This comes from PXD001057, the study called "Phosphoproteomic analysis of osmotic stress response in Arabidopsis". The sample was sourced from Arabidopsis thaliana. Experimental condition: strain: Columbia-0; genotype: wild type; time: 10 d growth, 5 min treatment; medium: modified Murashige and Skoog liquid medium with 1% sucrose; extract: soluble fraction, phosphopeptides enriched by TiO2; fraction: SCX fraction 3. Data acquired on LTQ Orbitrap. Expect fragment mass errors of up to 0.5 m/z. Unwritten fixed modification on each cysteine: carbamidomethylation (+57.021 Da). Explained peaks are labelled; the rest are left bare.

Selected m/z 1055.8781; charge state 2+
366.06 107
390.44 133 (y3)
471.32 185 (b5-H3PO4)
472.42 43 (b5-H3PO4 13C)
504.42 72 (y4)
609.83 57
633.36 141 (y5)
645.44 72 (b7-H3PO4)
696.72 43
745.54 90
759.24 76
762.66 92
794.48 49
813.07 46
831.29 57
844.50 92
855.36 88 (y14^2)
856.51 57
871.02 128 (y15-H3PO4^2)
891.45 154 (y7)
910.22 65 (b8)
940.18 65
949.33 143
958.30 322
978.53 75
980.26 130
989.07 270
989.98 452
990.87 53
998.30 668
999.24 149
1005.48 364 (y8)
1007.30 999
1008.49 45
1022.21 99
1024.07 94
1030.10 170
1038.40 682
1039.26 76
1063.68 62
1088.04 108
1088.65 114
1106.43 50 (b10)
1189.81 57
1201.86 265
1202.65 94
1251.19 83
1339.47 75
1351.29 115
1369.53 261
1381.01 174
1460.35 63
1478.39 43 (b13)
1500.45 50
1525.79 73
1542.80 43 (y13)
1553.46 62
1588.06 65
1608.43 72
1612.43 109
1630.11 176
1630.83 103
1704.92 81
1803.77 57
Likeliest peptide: ANSES[Phospho]SSS[Phospho]PVNEEENSQR, very low; ANSESS[Phospho]SS[Phospho]PVNEEENSQR, very low; ANSESSS[Phospho]S[Phospho]PVNEEENSQR, very low; ANS[Phospho]ESSSS[Phospho]PVNEEENSQR, very low
Localization is not certain.
Protein match: Abscisic acid receptor PYL1 (PYL1, Q8VZS8)
Protein positions: 2-19